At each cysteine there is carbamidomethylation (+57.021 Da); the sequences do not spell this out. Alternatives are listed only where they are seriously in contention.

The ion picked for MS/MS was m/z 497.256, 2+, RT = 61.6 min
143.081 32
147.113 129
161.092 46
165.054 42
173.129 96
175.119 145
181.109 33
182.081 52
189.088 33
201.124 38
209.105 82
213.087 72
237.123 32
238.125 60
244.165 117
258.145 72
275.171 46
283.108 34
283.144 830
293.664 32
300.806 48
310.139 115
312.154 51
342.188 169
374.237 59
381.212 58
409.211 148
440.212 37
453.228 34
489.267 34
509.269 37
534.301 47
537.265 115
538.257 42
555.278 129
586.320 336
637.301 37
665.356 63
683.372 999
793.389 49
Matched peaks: y1 (147.113), int PD (213.087), y2-NH3 (258.145), y2 (275.171), a2 (283.144), y5 2+ (293.664), int PPD (310.139), int PDV (312.154), y6 2+ (342.188), y3 (374.237), int PPDV (409.211), int PDVQ (440.212), y4 (489.267), int PPDVQ (537.265), y5 (586.320), y6-H2O (665.356), y6 (683.372)
Best hit: YFPPDVQK
Conf.: confident
Modified residues: none
Calculated mass: 992.4967 Da
Bonds covered: 6 of 7
From protein: Urocanate hydratase (Uroc1, D3ZIC2)
Protein's organism: Rattus norvegicus
Precursor neutral mass: 992.497 Da
Order taken from the database: Y1-F2

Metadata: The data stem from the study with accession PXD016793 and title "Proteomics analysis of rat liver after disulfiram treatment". Source species: Rattus norvegicus. Experimental condition: strain: Sprague-Dawley; material: liver; treatment: disulfiram; dose: 100 mg/kg body weight; medium: standard diet; time: 12 weeks. Digestion enzyme: trypsin. Data were collected with HCD fragmentation on Q Exactive.